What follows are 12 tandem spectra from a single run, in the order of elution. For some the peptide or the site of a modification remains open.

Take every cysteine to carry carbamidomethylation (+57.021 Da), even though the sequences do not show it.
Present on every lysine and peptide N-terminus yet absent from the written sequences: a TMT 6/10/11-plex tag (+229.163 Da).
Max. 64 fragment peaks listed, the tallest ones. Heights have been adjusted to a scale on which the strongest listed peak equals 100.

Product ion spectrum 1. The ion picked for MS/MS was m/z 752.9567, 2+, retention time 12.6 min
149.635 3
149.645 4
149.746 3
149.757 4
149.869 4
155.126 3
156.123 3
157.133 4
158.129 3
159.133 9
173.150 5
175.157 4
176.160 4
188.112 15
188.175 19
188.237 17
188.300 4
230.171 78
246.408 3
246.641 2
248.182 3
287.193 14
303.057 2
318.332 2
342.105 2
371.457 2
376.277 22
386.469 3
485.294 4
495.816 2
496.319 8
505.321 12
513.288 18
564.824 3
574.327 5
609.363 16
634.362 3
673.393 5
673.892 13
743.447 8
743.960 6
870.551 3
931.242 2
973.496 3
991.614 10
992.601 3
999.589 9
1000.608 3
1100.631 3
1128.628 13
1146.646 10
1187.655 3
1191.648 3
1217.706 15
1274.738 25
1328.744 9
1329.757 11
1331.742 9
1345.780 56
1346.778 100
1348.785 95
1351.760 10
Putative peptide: GPEKEEK via the M+1 peak, 0.95
Marked peaks: whole tag at 230.17, b1 at 287.19, y1 at 376.28, a3 at 485.29, y4 2+ at 496.32, y2 at 505.32, b3 at 513.29, b6 2+ at 564.82, y6 2+ at 609.36, y3 at 634.36, precursor-H2O 2+ at 743.45, b4 at 870.55, y4 at 991.61, b5 at 999.59, a6 at 1100.63, b6 at 1128.63, y6 at 1217.71

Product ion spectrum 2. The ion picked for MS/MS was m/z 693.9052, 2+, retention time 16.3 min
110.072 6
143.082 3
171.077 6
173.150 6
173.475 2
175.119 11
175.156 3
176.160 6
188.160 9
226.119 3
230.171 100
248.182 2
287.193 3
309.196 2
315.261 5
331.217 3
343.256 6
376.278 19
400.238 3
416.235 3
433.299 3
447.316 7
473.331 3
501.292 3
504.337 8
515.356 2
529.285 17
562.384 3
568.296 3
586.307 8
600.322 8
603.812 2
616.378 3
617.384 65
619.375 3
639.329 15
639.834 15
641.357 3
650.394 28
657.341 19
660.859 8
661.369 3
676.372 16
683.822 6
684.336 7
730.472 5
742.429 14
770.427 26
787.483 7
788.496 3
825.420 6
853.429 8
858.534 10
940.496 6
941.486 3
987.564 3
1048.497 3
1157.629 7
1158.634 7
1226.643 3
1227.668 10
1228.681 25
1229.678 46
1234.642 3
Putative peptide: N[Deamidated]SPGVPTGAK, 0.55
Marked peaks: whole tag at 230.17, y1 at 376.28, y2 at 447.32, a3 at 501.29, y3 at 504.34, b3 at 529.29, b4-H2O at 568.30, b4 at 586.31, y7 at 858.53, b8 at 940.50

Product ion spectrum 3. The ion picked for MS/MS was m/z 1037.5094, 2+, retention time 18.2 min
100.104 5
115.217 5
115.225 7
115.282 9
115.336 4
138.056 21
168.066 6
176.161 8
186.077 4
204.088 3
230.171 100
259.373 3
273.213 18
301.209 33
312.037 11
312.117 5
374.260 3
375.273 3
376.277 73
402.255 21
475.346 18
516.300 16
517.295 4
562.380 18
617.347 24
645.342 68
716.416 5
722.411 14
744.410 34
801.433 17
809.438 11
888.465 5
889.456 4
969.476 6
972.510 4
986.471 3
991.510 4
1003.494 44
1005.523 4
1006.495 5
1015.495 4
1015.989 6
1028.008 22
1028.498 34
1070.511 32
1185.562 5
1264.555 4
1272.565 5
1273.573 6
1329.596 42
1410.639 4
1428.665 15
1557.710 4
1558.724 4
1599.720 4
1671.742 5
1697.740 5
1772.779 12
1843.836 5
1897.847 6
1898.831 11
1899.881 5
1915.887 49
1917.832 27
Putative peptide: ATNEVGSDTCSCSVK via the M+1 peak, 0.99
Marked peaks: whole tag at 230.17, a1 at 273.21, b1 at 301.21, a2 at 374.26, y1 at 376.28, b2 at 402.26, y2 at 475.35, b3 at 516.30, y3 at 562.38, a4 at 617.35, b4 at 645.34, a5 at 716.42, y4 at 722.41, b5 at 744.41, b6 at 801.43, y5 at 809.44, b7 at 888.47, y6 at 969.48, b8-NH3 at 986.47, b8 at 1003.49, precursor-H2O 2+ at 1028.01, precursor-NH3 2+ at 1028.50, y7 at 1070.51, y8 at 1185.56, b10 at 1264.56, y9 at 1272.57, y9 13C at 1273.57, y10 at 1329.60, y11-H2O at 1410.64, y11 at 1428.67, y12 at 1557.71, y12 13C at 1558.72, y13 at 1671.74, b14 at 1697.74, y14 at 1772.78

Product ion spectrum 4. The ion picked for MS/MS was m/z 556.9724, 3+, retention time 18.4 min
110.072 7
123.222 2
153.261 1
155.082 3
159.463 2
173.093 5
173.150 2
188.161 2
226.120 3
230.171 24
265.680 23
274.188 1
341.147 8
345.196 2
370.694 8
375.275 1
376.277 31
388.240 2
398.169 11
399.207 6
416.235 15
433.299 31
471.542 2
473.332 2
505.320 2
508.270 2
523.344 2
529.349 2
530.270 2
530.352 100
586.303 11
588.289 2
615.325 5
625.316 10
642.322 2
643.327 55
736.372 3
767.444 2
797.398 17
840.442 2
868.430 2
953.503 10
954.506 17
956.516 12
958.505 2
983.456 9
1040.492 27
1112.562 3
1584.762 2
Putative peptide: GEP[Oxidation]GGPGADGVPGK, 0.75
Marked peaks: int(GP) at 155.08, int(PGA) at 226.12, whole tag at 230.17, y3 2+ at 265.68, int(PGAD) at 341.15, y1 at 376.28, a2 at 388.24, int(PGADG) at 398.17, b2 at 416.24, y2 at 433.30, y3 at 530.35, b4 at 586.30, b5-H2O at 625.32, b5 at 643.33, b7 at 797.40, b10 at 1040.49

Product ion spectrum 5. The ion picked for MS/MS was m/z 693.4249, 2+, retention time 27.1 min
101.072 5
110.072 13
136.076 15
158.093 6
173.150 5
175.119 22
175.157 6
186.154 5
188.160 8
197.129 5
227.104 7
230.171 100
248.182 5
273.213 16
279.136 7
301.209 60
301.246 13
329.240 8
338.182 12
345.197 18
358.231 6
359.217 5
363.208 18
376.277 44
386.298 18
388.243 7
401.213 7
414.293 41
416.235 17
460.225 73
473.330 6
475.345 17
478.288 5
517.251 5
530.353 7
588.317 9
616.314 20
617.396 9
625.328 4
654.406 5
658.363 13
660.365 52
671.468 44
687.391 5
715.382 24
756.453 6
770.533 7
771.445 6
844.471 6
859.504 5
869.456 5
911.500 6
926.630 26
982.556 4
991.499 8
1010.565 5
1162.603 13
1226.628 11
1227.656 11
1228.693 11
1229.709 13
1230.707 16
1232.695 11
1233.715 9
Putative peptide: DN[Deamidated]GVVPVVK, 0.99
Marked peaks: whole tag at 230.17, b1 at 345.20, y1 at 376.28, b2 at 460.23, y2 at 475.35, b3 at 517.25, a4 at 588.32, b4 at 616.31, y4 at 671.47, a5 at 687.39, b5 at 715.38, y5 at 770.53, b7 at 911.50, y7 at 926.63, b8 at 1010.57

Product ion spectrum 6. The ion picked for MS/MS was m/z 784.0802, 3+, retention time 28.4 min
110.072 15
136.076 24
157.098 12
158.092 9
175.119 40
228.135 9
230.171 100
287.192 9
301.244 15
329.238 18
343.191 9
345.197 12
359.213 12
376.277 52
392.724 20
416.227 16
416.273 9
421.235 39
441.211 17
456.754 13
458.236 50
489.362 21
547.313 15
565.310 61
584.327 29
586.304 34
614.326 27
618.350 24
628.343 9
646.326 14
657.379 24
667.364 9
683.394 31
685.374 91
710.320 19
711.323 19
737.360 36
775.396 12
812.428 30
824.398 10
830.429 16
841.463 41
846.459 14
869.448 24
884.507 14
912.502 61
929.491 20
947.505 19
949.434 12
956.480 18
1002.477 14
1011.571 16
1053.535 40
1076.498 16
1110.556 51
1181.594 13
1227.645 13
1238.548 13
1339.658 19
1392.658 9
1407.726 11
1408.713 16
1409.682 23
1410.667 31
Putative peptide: GEP[Oxidation]GVVGAVGTAGPSGPSGLPGER, 0.75
Marked peaks: y1-NH3 at 158.09, y1 at 175.12, int(VGA) at 228.14, whole tag at 230.17, b1 at 287.19, y4-NH3 at 441.21, y4 at 458.24, b4 at 586.30, y6 at 628.34, a5 at 657.38, b5-H2O at 667.36, b5 at 685.37, y8 at 812.43, b7 at 841.46, y9 at 869.45, a8 at 884.51, b8 at 912.50, y10 at 956.48, b9 at 1011.57, y11 at 1053.54, y12 at 1110.56, y13 at 1181.59, y15 at 1339.66

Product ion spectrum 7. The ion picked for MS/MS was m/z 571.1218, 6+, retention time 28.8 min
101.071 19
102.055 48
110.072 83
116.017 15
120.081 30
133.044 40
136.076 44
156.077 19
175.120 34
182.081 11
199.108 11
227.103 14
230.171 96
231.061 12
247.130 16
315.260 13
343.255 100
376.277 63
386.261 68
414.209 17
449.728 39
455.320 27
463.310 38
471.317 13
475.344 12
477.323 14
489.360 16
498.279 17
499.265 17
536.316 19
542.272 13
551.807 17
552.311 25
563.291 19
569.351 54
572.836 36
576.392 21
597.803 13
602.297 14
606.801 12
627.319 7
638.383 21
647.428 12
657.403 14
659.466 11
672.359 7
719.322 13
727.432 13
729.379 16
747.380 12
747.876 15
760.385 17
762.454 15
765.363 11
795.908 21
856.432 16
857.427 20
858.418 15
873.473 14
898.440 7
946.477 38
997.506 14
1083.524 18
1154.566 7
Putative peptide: LPECEADDGCPKPPEIAHGYVEHSVR via the M+1 peak, 0.90
Marked peaks: immonium E at 102.06, immonium H at 110.07, immonium C(cam) at 133.04, immonium Y at 136.08, y1 at 175.12, whole tag at 230.17, a1 at 315.26, b1 at 343.26, y4 at 498.28, y9 2+ at 542.27, b3 at 569.35, y5 at 627.32, b4 at 729.38, y13 2+ at 747.38, y13 2+ 13C at 747.88, y14 2+ at 795.91, b5 at 858.42, y8 at 946.48, y9 at 1083.52, y10 at 1154.57

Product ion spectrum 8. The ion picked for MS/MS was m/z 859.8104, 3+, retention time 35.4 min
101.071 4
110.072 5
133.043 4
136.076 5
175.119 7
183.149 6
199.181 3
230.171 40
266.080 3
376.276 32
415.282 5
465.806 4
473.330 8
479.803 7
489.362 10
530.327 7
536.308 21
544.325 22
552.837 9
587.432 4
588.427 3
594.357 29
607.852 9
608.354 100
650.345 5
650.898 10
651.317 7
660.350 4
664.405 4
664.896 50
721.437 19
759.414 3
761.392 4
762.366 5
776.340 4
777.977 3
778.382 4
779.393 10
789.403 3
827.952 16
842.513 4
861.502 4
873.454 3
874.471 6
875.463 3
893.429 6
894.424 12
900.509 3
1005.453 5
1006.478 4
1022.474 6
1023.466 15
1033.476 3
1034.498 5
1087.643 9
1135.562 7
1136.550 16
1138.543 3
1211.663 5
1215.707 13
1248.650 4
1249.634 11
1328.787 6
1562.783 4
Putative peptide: KLEEEQIILEDQ[Deamidated]NCK, 0.55; else KLEEEQIILEDQN[Deamidated]CK, 0.45
Marked peaks (first sequence): immonium Q at 101.07, immonium C(cam) at 133.04, whole tag at 230.17, y1 at 376.28, b3 2+ at 415.28, b4 2+ at 479.80, y2 at 536.31, b5 2+ at 544.33, b1 at 587.43, b6 2+ at 608.35, y3 at 650.35, b7 2+ at 664.90, b8 2+ at 721.44, y4-NH3 at 762.37, b9 2+ at 777.98, y4 at 779.39, y5 at 894.42, y6-H2O at 1005.45, y6 at 1023.47, b5 at 1087.64, y7 at 1136.55, b6 at 1215.71, y8 at 1249.63, b7 at 1328.79

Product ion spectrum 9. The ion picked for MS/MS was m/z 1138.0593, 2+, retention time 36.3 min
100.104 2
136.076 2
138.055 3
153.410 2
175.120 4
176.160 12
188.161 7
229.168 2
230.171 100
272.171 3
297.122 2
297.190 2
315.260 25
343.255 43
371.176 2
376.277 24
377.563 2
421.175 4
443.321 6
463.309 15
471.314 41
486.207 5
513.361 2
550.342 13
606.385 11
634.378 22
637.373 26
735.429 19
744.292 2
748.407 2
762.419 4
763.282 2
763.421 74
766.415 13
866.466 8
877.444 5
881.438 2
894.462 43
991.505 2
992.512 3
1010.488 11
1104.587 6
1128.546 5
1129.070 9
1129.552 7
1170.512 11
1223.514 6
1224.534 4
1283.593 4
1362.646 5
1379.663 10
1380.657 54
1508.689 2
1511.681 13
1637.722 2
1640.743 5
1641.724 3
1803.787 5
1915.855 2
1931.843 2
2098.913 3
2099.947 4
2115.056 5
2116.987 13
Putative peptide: IQYEMPLCDEESSSK via the M+1 peak, 0.99
Marked peaks: immonium Y at 136.08, whole tag at 230.17, a1 at 315.26, b1 at 343.26, int(PLC) at 371.18, y1 at 376.28, int(QYE) at 421.18, a2 at 443.32, y2 at 463.31, b2 at 471.31, int(PLCD) at 486.21, y3 at 550.34, a3 at 606.39, b3 at 634.38, y4 at 637.37, a4 at 735.43, int(PLCDEE) at 744.29, y5-H2O at 748.41, b4 at 763.42, y5 at 766.42, a5 at 866.47, b5-NH3 at 877.44, b5 at 894.46, b6 at 991.51, b6 13C at 992.51, y7 at 1010.49, b7 at 1104.59, precursor-H2O 2+ at 1128.55, y8 at 1170.51, y9 at 1283.59, b9 at 1379.66, y10 at 1380.66, b10 at 1508.69, y11 at 1511.68, y12 at 1640.74, y13 at 1803.79, y14 at 1931.84

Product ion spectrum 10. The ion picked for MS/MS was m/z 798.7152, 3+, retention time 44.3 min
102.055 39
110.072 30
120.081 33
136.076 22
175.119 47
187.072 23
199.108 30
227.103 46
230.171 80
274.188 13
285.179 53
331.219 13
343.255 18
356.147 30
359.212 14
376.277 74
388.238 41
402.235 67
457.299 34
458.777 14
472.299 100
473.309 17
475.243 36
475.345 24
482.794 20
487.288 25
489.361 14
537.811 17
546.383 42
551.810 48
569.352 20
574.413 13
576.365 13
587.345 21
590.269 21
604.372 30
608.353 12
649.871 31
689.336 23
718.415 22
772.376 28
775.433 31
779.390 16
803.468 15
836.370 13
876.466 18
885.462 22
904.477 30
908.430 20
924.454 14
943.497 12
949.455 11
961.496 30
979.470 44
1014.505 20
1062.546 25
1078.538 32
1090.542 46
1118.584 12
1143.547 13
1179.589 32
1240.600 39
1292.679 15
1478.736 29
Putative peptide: LNFNGEGEPEELM[Oxidation]VDNWR, 0.99
Marked peaks: immonium E at 102.06, immonium F at 120.08, y1 at 175.12, whole tag at 230.17, b1 at 343.26, int(EPE) at 356.15, b2 at 457.30, y3 at 475.24, b3-NH3 at 587.35, y4 at 590.27, b3 at 604.37, y5 at 689.34, b4 at 718.42, y6-CH4SO at 772.38, b5 at 775.43, y6 at 836.37, y7-CH4SO at 885.46, b6 at 904.48, y7 at 949.46, b7 at 961.50, y8-CH4SO at 1014.51, a8 at 1062.55, b8 at 1090.54, y9-CH4SO at 1143.55, y10-CH4SO at 1240.60

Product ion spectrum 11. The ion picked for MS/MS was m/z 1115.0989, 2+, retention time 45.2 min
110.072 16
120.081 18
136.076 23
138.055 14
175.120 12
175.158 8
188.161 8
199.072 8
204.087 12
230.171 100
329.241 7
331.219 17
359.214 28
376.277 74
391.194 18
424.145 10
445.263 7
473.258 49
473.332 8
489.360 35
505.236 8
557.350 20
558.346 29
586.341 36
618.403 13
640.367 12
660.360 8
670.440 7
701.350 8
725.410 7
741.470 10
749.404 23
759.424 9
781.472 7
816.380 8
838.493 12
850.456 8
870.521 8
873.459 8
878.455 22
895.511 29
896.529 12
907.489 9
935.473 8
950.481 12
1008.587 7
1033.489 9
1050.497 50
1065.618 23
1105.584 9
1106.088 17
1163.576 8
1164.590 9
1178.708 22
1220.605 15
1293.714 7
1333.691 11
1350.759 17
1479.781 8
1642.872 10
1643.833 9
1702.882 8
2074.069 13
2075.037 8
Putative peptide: ENIYEGDLGLGGYELK via the M+1 peak, 0.99
Marked peaks: immonium Y at 136.08, whole tag at 230.17, a1 at 331.22, b1 at 359.21, y1 at 376.28, a2 at 445.26, b2 at 473.26, y2 at 489.36, a3 at 558.35, b3 at 586.34, y3 at 618.40, b4 at 749.40, y4 at 781.47, y5 at 838.49, a5 at 850.46, b5 at 878.46, y6 at 895.51, b6 at 935.47, y7 at 1008.59, b7 at 1050.50, y8 at 1065.62, precursor-H2O 2+ at 1105.58, precursor-NH3 2+ at 1106.09, b8 at 1163.58, y9 at 1178.71, b9 at 1220.61, y10 at 1293.71, b10 at 1333.69, y11 at 1350.76, y12 at 1479.78, y13 at 1642.87

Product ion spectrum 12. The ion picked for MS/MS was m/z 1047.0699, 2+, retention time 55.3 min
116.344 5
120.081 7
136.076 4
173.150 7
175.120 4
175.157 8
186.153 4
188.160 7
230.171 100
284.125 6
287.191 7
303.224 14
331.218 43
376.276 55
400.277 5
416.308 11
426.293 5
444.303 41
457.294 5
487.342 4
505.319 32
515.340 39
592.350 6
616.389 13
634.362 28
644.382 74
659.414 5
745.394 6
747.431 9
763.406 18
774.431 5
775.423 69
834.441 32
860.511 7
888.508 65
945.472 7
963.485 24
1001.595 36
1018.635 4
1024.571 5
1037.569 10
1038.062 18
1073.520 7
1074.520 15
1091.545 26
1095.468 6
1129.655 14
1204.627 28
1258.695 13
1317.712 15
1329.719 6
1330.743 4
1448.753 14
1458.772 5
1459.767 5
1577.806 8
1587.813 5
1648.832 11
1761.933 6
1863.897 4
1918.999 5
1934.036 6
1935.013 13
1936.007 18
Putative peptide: TLAEMLLQEAEEEK via the M+1 peak, 0.99
Marked peaks: whole tag at 230.17, a1 at 303.22, b1 at 331.22, y1 at 376.28, a2 at 416.31, b2-H2O at 426.29, b2 at 444.30, a3 at 487.34, y2 at 505.32, b3 at 515.34, a4 at 616.39, y3 at 634.36, b4 at 644.38, y4-H2O at 745.39, a5 at 747.43, y4 at 763.41, b5 at 775.42, y5 at 834.44, a6 at 860.51, b6 at 888.51, y6-H2O at 945.47, y6 at 963.49, b7 at 1001.60, precursor-H2O 2+ at 1037.57, precursor-NH3 2+ at 1038.06, y7-NH3 at 1074.52, y7 at 1091.55, b8 at 1129.66, y8 at 1204.63, b9 at 1258.70, y9 at 1317.71, b10 at 1329.72, y10 at 1448.75, b11 at 1458.77, b11 13C at 1459.77, y11 at 1577.81, b12 at 1587.81, y12 at 1648.83, y13 at 1761.93

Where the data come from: Species sampled: Homo sapiens. Sample details: run type: fraction series; material: synovial tissue; mixed groups: rheumatoid arthritis pools and osteoarthritis pools; extract: high pH reversed-phase peptide fraction. Cleavage enzyme: trypsin. Spectra from Q Exactive, fragmentation method HCD.